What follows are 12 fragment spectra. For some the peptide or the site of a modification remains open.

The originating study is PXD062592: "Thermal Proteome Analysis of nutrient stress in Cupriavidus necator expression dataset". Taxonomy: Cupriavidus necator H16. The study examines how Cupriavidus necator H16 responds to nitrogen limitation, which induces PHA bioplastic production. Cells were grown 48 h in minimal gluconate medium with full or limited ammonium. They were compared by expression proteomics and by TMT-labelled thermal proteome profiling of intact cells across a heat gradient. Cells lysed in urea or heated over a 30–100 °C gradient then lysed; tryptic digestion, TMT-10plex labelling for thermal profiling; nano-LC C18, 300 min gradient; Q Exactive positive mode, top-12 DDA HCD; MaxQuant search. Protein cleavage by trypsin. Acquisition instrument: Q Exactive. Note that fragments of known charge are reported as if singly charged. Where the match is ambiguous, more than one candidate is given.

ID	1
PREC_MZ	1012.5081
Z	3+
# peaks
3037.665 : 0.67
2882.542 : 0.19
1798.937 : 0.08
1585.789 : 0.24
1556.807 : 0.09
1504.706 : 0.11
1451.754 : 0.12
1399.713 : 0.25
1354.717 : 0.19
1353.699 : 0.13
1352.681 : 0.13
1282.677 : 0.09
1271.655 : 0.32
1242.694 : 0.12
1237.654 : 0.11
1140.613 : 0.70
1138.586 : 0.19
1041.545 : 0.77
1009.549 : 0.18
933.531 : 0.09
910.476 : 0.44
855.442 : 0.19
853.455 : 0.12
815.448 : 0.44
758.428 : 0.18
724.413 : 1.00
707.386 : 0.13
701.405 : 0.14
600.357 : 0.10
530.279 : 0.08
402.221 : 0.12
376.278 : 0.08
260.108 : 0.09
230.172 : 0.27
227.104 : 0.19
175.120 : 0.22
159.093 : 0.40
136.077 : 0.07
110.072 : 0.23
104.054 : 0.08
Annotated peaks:
m/z 175.120: y1 +R
m/z 1282.677: y12
m/z 1353.699: y13 +A
m/z 402.221: b2 +[+229.1629]-GD
m/z 530.279: b3 +Q
m/z 855.442: b6 +PLD
m/z 1504.706: b12-64
m/z 104.054: immonium M
m/z 110.072: immonium H
m/z 136.077: immonium Y
m/z 159.093: immonium W
m/z 230.172: cleaved tag
Proposed peptides:
1. [+229.1629]-GDQPLDWGM[+15.9949]GEHLAFASLVSSGYPVR with an M+1 precursor: 0.45
2. [+229.1629]-GDQPLDW[+15.9949]GMGEHLAFASLVSSGYPVR with an M+1 precursor: 0.10
3. [+229.1629]-GDQPLDWGMGEH[+15.9949]LAFASLVSSGYPVR with an M+1 precursor: 0.05

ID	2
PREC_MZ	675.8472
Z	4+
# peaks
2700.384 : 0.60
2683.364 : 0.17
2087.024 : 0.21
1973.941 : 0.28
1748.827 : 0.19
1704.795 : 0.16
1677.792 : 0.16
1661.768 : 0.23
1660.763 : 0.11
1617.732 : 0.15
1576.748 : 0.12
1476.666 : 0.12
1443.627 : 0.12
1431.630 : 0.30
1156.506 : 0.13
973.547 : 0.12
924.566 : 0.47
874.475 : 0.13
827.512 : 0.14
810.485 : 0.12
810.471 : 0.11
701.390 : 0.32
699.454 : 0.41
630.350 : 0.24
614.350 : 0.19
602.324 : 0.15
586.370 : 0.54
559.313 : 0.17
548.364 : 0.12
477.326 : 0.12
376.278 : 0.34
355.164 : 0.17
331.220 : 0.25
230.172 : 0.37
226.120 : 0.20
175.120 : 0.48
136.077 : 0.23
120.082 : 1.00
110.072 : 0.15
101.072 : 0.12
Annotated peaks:
m/z 175.120: y1 +R
m/z 586.370: y6
m/z 699.454: y7 +L
m/z 827.512: y8 +Q
m/z 924.566: y9 +P
m/z 331.220: b1 +[+229.1629]-T
m/z 559.313: b3 +PM
m/z 630.350: b4 +A
m/z 701.390: b5 +A
m/z 810.485: y8-17
m/z 2700.384: precursor
m/z 226.120: internal-PQ
m/z 101.072: immonium Q
m/z 120.082: immonium F
m/z 230.172: cleaved tag
Proposed peptides:
1. [+229.1629]-TPMAAFQGEFASVTAPQLGAVAIR plus a calcium ion in place of two protons (+37.947 Da), site not determined: 0.40

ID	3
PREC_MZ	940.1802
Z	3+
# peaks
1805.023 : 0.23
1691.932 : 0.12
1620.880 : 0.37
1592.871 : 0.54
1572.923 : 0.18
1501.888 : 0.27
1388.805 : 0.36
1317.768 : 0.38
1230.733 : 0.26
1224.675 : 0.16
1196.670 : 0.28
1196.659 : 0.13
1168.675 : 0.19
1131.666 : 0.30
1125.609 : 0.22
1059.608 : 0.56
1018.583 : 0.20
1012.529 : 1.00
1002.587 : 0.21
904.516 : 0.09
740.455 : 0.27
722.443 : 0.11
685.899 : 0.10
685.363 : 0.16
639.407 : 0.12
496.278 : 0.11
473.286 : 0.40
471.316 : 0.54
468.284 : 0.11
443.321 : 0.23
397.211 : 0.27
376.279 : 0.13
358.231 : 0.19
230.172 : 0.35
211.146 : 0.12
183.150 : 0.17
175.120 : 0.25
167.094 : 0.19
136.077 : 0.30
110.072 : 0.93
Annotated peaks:
m/z 175.120: y1 +R
m/z 473.286: y5
m/z 685.363: y7 +PD
m/z 1012.529: y10 +PMV
m/z 1125.609: y11 +I
m/z 1224.675: y12 +V
m/z 1620.880: y16
m/z 358.231: b2 +[+229.1629]-AG
m/z 471.316: b3 +I
m/z 639.407: b5 +PA
m/z 740.455: b6 +T
m/z 1002.587: b8 +YV
m/z 1059.608: b9 +G
m/z 1196.659: b10 +H
m/z 1592.871: b14
m/z 1691.932: b15 +V
m/z 1805.023: b16 +I
m/z 722.443: b6-18
m/z 1388.805: b12-18
m/z 443.321: a3
m/z 1168.675: a10
m/z 183.150: internal-IP-28
m/z 211.146: internal-IP
m/z 397.211: internal-PLAD
m/z 496.278: internal-PLADV
m/z 110.072: immonium H
m/z 136.077: immonium Y
m/z 230.172: cleaved tag
Proposed peptides:
1. [+229.1629]-AGIPATYVGHPLADVIPMVPDVAGAR with an M+2 precursor: 0.99
Modified residues: a TMT 6/10/11-plex tag on the N-terminus
Protein's organism: Cupriavidus necator

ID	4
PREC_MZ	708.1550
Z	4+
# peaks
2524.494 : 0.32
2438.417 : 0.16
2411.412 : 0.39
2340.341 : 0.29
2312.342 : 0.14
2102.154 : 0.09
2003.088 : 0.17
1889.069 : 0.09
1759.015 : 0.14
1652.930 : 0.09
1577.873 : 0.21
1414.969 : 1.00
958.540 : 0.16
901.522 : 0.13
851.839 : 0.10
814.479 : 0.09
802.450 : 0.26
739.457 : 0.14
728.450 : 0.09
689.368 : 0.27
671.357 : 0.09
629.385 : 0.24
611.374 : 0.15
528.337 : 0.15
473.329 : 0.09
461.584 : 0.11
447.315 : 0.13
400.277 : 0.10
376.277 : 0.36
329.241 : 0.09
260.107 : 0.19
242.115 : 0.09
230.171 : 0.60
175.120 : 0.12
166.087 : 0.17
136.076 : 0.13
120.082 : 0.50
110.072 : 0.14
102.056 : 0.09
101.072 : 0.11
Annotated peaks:
m/z 1759.015: y16
m/z 2003.088: y18 +DE
m/z 2102.154: y19 +V
m/z 400.277: b2 +[+229.1629]-AV
m/z 528.337: b3 +Q
m/z 629.385: b4 +T
m/z 728.450: b5 +V
m/z 2340.341: b20
m/z 260.107: y2-18
m/z 611.374: b4-18
m/z 2312.342: a20
m/z 101.072: immonium Q
m/z 102.056: immonium E
m/z 110.072: immonium H
m/z 230.171: cleaved tag
Proposed peptides:
1. [+229.1629]-AVQTVVDEGLARPTLIGRPHVIQM: 0.90
Modified residues: a TMT 6/10/11-plex tag on the N-terminus
Precursor mass error: +0.4 ppm
Protein's organism: Cupriavidus necator

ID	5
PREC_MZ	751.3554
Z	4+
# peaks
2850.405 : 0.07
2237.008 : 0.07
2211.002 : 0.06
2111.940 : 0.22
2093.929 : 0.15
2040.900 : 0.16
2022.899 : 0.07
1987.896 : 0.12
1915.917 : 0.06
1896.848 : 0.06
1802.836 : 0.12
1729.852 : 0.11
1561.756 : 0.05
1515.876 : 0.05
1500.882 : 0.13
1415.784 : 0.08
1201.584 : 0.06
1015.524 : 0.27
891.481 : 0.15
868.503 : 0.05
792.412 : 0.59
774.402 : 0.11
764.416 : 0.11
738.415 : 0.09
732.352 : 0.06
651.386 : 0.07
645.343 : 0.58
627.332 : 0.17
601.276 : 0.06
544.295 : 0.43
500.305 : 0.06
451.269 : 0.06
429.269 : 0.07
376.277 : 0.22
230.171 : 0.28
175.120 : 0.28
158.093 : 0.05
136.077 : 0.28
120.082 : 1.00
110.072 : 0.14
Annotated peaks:
m/z 175.120: y1 +R
m/z 451.269: y3 +LY
m/z 651.386: y5 +SI
m/z 738.415: y6 +S
m/z 1015.524: y9 +GGY
m/z 1201.584: y11 +AD
m/z 1896.848: y18
m/z 2040.900: y20 +GS
m/z 2111.940: y21 +A
m/z 2211.002: y22 +V
m/z 429.269: b3 +[+229.1629]-AGA
m/z 544.295: b4 +D
m/z 645.343: b5 +T
m/z 792.412: b6 +F
m/z 891.481: b7 +V
m/z 1987.896: b19
m/z 158.093: y1-17
m/z 2022.899: y20-18
m/z 2093.929: y21-18
m/z 627.332: b5-18
m/z 774.402: b6-18
m/z 764.416: a6
m/z 120.082: immonium F
m/z 136.077: immonium Y
m/z 230.171: cleaved tag
Proposed peptides:
1. [+229.1629]-AGADTFVAGSAVFGAPDADGGYSSILYR with a calcium ion in place of two protons (+37.947 Da); the site is not settled: 0.40

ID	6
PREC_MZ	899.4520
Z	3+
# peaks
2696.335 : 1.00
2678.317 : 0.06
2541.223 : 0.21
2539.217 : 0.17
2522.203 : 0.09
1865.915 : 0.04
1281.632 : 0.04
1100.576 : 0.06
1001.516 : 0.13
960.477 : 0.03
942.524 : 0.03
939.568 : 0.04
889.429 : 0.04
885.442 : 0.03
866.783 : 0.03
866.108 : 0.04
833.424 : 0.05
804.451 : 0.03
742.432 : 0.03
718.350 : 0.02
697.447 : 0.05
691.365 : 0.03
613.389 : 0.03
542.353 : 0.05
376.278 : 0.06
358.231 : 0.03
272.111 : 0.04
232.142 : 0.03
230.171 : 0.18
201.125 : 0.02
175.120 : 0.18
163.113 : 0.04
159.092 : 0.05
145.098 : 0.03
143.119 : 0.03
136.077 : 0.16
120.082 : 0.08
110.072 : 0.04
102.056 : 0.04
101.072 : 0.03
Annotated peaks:
m/z 175.120: y1 +R
m/z 542.353: b4
m/z 613.389: b5 +A
m/z 742.432: b6 +E
m/z 1001.516: b9 +SGD
m/z 1100.576: b10 +V
m/z 102.056: immonium E
m/z 120.082: immonium F
m/z 230.171: cleaved tag
Proposed peptides:
1. [+229.1629]-AAGLAESGDVVLLSPAC[+57.0215]ASLDM[+15.9949]FR with an M+1 precursor: 0.65
2. [+229.1629]-AAGLAESGDVVLLSP[+15.9949]AC[+57.0215]ASLDMFR with an M+1 precursor: 0.10

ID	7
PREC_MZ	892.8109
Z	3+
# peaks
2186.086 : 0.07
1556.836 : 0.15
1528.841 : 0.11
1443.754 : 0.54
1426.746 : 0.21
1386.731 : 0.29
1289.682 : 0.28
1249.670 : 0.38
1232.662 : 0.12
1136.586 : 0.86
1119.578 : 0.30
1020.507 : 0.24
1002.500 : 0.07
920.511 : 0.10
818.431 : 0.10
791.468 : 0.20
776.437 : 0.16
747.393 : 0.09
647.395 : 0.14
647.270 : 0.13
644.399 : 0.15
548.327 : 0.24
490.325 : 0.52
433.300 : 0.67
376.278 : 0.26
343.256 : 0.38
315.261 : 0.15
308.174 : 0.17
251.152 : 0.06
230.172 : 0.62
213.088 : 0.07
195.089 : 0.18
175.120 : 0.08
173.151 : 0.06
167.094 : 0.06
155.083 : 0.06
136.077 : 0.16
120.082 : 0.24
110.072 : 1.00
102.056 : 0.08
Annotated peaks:
m/z 376.278: y1 +K[+229.1629]
m/z 433.300: y2 +G
m/z 548.327: y3 +D
m/z 647.395: y4 +V
m/z 776.437: y5 +E
m/z 1020.507: y7 +ED
m/z 1119.578: y8 +V
m/z 1232.662: y9 +L
m/z 1289.682: y10 +G
m/z 1426.746: y11 +H
m/z 2186.086: y18
m/z 343.256: b1 +[+229.1629]-L
m/z 490.325: b2 +F
m/z 644.399: b4 +PG
m/z 791.468: b5 +F
m/z 920.511: b6 +E
m/z 1136.586: b8 +TD
m/z 1249.670: b9 +I
m/z 1386.731: b10 +H
m/z 1443.754: b11 +G
m/z 1556.836: b12 +L
m/z 1002.500: y7-18
m/z 315.261: a1
m/z 1528.841: a12
m/z 155.083: internal-PG
m/z 167.094: internal-HG-28
m/z 195.089: internal-HG
m/z 251.152: internal-IH
m/z 308.174: internal-IHG
m/z 647.270: internal-PGFETD
m/z 102.056: immonium E
m/z 110.072: immonium H
m/z 120.082: immonium F
m/z 230.172: cleaved tag
Proposed peptides:
1. [+229.1629]-LFPGFETDIHGLVEDEVDGK[+229.1629] with an M+1 precursor: 0.90
Modified residues: a TMT 6/10/11-plex tag on the N-terminus and a TMT 6/10/11-plex tag on K20
Protein's organism: Cupriavidus necator

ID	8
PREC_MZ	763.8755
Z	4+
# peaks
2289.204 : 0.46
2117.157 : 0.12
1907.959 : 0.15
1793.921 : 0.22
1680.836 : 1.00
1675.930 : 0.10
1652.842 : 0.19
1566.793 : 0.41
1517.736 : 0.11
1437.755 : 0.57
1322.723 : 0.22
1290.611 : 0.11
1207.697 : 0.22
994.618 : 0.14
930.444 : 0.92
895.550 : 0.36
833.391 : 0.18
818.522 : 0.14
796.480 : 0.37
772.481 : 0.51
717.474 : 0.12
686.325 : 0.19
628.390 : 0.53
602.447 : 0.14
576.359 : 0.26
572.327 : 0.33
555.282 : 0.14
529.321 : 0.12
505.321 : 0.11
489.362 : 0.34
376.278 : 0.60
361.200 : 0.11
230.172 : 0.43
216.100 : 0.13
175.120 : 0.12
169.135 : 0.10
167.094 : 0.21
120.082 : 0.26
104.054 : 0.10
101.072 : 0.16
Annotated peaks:
m/z 175.120: y1 +R
m/z 361.200: y2 +W
m/z 555.282: y3 +H[+57.0215]
m/z 686.325: y4 +M
m/z 833.391: y5 +F
m/z 930.444: y6 +P
m/z 572.327: b4
m/z 1207.697: b7 +FMK[+229.1629]
m/z 1322.723: b8 +D
m/z 1437.755: b9 +D
m/z 1566.793: b10 +E
m/z 1680.836: b11 +N
m/z 1793.921: b12 +I
m/z 1907.959: b13 +N
m/z 1652.842: a11
m/z 216.100: internal-SQ
m/z 101.072: immonium Q
m/z 104.054: immonium M
m/z 120.082: immonium F
m/z 230.172: cleaved tag
Proposed peptides:
1. [+229.1629]-GGLDFMK[+229.1629]DDENINSQPFMH[+57.0215]WR: 0.75

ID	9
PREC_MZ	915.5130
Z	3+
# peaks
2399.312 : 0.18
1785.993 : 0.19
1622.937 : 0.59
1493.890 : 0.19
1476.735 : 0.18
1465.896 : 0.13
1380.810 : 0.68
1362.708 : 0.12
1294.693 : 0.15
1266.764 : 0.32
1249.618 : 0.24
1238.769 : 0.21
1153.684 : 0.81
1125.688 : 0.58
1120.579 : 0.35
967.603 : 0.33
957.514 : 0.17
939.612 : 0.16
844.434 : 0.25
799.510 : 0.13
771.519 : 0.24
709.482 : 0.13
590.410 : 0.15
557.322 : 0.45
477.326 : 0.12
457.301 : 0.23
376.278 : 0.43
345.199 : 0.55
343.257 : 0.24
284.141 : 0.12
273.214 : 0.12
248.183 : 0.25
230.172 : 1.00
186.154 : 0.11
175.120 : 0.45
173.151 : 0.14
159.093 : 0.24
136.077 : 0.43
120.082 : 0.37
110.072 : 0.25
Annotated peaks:
m/z 175.120: y1 +R
m/z 557.322: y4 +PWV
m/z 844.434: y7 +SAE
m/z 957.514: y8 +L
m/z 1120.579: y9 +Y
m/z 1249.618: y10 +E
m/z 1362.708: y11 +L
m/z 1476.735: y12 +N
m/z 345.199: b1 +[+229.1629]-D
m/z 799.510: b3 +PK[+229.1629]
m/z 967.603: b5 +PA
m/z 1153.684: b6 +W
m/z 1266.764: b7 +I
m/z 1380.810: b8 +N
m/z 1493.890: b9 +L
m/z 1622.937: b10 +E
m/z 1785.993: b11 +Y
m/z 771.519: a3
m/z 939.612: a5
m/z 1125.688: a6
m/z 1238.769: a7
m/z 1465.896: a9
m/z 284.141: internal-PW
m/z 136.077: immonium Y
m/z 159.093: immonium W
m/z 230.172: cleaved tag
Proposed peptides:
1. [+229.1629]-DPK[+229.1629]PAWINLEYLSAEPWVR with an M+2 precursor: 0.90
Modified residues: a TMT 6/10/11-plex tag on the N-terminus and a TMT 6/10/11-plex tag on K3
Protein's organism: Cupriavidus necator

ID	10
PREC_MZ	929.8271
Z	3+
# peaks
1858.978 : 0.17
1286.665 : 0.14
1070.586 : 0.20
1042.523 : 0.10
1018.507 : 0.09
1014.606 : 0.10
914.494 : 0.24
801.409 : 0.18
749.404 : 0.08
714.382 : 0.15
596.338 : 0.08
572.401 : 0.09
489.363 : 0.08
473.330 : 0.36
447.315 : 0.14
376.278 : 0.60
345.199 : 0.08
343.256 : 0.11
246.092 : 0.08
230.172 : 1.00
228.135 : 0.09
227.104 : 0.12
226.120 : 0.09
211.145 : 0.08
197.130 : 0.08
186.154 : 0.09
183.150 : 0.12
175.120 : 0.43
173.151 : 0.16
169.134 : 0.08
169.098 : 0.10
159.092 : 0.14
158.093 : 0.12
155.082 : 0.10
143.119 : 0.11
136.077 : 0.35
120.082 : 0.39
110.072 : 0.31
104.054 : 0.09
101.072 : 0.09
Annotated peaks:
m/z 175.120: y1 +R
m/z 714.382: y6
m/z 801.409: y7 +S
m/z 914.494: y8 +I
m/z 1070.586: y10 +GV
m/z 1286.665: y12 +TD
m/z 1014.606: b7
m/z 158.093: y1-17
m/z 104.054: immonium M
m/z 230.172: cleaved tag
Proposed peptides:
1. TDLDK[+229.1629]LVMNIETDGVISPEEAIR: 0.90
Modified residues: a TMT 6/10/11-plex tag on K5
Precursor mass error: +0.7 ppm
Protein's organism: Cupriavidus necator

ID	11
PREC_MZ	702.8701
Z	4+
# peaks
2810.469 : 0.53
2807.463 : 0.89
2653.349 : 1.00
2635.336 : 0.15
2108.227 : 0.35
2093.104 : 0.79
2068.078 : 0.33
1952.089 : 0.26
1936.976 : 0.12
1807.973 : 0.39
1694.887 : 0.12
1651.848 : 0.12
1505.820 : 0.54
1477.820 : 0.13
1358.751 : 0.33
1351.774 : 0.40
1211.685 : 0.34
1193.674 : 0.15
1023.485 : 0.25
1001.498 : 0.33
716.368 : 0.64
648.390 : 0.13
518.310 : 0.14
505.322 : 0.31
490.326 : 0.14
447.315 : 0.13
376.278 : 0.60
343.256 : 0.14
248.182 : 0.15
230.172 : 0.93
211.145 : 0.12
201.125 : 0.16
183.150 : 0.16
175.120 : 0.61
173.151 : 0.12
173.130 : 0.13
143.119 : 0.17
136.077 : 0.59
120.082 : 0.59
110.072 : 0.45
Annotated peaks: no ion series assigned
Proposed peptides: not identified

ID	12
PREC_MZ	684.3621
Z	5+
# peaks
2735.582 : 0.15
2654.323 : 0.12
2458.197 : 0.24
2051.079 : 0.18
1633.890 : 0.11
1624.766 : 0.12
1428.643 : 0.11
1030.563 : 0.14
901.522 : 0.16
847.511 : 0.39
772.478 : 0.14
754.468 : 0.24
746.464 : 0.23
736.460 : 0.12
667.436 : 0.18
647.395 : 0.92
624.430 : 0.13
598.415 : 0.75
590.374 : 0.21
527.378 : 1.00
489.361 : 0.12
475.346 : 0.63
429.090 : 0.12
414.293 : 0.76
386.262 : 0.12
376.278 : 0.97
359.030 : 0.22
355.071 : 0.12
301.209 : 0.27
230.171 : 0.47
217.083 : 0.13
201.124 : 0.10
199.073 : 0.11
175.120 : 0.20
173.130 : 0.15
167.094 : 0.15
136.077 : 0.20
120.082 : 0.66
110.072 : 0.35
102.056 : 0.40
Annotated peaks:
m/z 376.278: y1 +K[+229.1629]
m/z 475.346: y2 +V
m/z 590.374: y3 +D
m/z 647.395: y4 +G
m/z 746.464: y5 +V
m/z 847.511: y6 +T
m/z 1633.890: y13
m/z 301.209: b1 +[+229.1629]-A
m/z 414.293: b2 +L
m/z 527.378: b3 +L
m/z 598.415: b4 +A
m/z 772.478: b6 +SS
m/z 901.522: b7 +E
m/z 1030.563: b8 +E
m/z 2458.197: b20
m/z 667.436: b5-18
m/z 754.468: b6-18
m/z 2654.323: b22-18
m/z 173.130: internal-TV-28
m/z 199.073: internal-SE-18
m/z 201.124: internal-TV
m/z 217.083: internal-SE
m/z 102.056: immonium E
m/z 110.072: immonium H
m/z 120.082: immonium F
m/z 230.171: cleaved tag
Proposed peptides:
1. [+229.1629]-ALLASSEEFENVQHHLGDH[+57.0215]GITVGDVK[+229.1629]: 0.30
2. [+229.1629]-ALLASSEEFENVQHH[+57.0215]LGDHGITVGDVK[+229.1629]: 0.30
3. [+229.1629]-ALLASSEEFENVQH[+57.0215]HLGDHGITVGDVK[+229.1629]: 0.05